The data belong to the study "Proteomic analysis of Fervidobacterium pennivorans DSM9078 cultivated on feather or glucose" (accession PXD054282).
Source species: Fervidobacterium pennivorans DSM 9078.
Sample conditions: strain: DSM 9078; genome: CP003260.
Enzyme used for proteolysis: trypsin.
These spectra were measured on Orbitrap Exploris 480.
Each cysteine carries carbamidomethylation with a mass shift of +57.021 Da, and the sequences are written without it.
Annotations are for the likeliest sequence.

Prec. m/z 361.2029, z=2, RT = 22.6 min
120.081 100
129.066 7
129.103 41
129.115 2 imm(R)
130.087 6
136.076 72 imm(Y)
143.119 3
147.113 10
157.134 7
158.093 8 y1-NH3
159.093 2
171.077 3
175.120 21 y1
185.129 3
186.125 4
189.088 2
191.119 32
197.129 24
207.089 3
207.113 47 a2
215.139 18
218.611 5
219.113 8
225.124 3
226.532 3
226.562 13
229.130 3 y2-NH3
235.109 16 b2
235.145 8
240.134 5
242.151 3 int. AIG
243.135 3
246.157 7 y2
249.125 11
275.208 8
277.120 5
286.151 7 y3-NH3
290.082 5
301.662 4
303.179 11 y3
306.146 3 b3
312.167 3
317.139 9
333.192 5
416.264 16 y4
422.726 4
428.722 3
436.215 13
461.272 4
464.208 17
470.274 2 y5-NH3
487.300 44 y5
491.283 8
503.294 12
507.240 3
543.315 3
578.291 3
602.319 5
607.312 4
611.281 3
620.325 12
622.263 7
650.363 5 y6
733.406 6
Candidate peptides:
  AYAIGAR (very likely)
Mods: none; Formula: C32H52N10O9; Precursor mass error: -0.9 ppm; Order taken from the database: none